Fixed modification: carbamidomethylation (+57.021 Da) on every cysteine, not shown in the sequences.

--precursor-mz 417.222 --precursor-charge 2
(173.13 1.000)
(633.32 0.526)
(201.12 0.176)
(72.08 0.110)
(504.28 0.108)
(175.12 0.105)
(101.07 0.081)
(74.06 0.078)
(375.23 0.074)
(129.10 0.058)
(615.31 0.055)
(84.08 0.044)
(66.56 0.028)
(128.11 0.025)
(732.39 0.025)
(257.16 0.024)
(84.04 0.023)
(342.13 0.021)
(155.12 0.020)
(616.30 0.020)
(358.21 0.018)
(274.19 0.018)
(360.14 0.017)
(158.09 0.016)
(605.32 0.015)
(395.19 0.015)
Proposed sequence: TVEETVR
Est. probability: 99%
Mods: none | Chemical formula: C34H60N10O14 | Matched intensity: 89% | Cleavages seen: 6 of 6 | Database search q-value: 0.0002 | Source protein: Threonine--tRNA ligase 1, cytoplasmic (Tars1, Q9D0R2) | Residues: 699-705 | Taxon: Mus musculus | Residues the ladder does not order: none
Explained peaks:
72.08,Imm-V
74.06,a1
84.04,Imm-E-H2O
158.09,y1-NH3
173.13,a2
175.12,y1
201.12,b2
257.16,y2-NH3
274.19,y2
342.13,EET-H2O internal
358.21,y3-NH3
360.14,EET internal
375.23,y3
504.28,y4
615.31,y5-H2O
633.32,y5
732.39,y6

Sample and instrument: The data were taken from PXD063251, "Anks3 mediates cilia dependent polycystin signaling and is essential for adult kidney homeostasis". Sample organism: Mus musculus. Conditions of this sample: strain: Pkd1 flox/flox; Pax8rtTA; TetOCre; material: primary kidney cell culture; extract: anti-Anks3 immunoprecipitate, 75 kDa gel band. The digest was prepared with trypsin. The instrument in this experiment was Q Exactive Plus.